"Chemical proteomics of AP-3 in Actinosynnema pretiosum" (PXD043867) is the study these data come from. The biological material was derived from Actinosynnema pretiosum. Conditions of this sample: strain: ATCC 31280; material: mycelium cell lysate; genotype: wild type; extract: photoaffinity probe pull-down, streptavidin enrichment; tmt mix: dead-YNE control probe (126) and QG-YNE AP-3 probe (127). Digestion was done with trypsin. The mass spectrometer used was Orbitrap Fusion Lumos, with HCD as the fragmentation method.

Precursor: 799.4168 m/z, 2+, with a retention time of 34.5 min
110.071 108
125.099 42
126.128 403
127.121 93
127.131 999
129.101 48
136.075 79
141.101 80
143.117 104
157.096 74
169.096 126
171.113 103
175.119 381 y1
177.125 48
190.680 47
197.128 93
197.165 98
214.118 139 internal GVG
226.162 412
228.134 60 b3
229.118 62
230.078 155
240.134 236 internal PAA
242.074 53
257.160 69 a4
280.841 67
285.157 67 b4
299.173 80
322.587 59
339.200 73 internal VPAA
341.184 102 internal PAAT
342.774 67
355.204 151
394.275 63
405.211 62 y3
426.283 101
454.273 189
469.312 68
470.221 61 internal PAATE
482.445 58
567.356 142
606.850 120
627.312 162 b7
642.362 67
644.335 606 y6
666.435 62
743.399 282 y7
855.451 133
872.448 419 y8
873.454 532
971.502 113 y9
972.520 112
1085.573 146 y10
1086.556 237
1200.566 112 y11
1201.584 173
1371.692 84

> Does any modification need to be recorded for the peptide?
No, there is none to report.

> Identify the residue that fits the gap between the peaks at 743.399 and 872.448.
A gap of 129.049 fits glutamate (E), residue mass 129.043.

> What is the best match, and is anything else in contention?
AGVGLDNVEVPAATER (0.90)

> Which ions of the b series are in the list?
b3, b4 and b7.

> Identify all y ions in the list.
y1, y3, y6, y7, y8, y9, y10 and y11.

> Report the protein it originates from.
D-3-phosphoglycerate dehydrogenase (KCV87_25830, A0AA45L3R7), residues 75 to 90.

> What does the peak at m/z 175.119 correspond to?
m/z 175.119 corresponds to y1, i.e. the last residue (R), charge 1+.